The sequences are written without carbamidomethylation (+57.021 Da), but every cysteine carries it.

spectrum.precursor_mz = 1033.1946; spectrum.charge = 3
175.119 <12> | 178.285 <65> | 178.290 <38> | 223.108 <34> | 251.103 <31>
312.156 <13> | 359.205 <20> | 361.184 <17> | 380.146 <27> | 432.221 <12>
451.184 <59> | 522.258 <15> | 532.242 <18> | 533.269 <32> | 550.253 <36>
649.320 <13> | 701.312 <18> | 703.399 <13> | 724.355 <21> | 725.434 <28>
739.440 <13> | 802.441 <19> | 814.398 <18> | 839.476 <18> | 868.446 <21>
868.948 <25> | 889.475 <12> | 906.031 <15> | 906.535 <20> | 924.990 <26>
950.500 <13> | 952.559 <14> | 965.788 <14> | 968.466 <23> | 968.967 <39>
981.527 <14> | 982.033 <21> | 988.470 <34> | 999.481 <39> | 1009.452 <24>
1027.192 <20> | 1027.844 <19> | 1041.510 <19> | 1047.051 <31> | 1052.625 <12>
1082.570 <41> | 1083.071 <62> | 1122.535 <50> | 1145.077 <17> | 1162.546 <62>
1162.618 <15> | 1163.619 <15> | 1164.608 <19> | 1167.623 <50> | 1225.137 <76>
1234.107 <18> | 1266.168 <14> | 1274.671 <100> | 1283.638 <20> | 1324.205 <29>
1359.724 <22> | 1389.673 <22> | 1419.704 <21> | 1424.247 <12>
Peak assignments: y6 (703.399), y15^2 (868.446), y16^2 +I (924.990), y17^2 +L (981.527), y18^2 +M (1047.051), y19^2 +A (1082.570), y21^2 +GL (1167.623), y22^2 +D (1225.137), y23^2 +V (1274.671), y24^2 +V (1324.205), y25^2 +A (1359.724), y26^2 +E (1424.247), b2 +SY (251.103), b3 +E (380.146), b4 +A (451.184), b5 +V (550.253), b6 +V (649.320), y23-17^2 (1266.168), b5-18 (532.242), a2 (223.108), a5 (522.258), parent-18^3 (1027.192), y15^2 M+1 (868.948), y17^2 M+1 (982.033), y19^2 M+1 (1083.071)
Plausible peptides:
#1 SYEAVVDGLAMLIGSHCEIVLHSLQDLK (prob. 99%)
Calculated mass: 3096.5624 Da; Precursor error: -0.1 ppm; Bonds covered: 12 of 27; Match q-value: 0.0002; From protein: Uncharacterized protein YheO (yheO, P64624); Location: 31-58; Species: Escherichia coli; Residues the ladder does not order: S1-Y2, G8-L9, G14-H22, S23-K28

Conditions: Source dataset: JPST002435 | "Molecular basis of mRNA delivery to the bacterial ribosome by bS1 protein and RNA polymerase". Derived from Escherichia coli. Sample details: fraction: peptide SEC fraction 7. For digestion, trypsin was used. Instrument used: Orbitrap Fusion Lumos. Fragmentation used: HCD.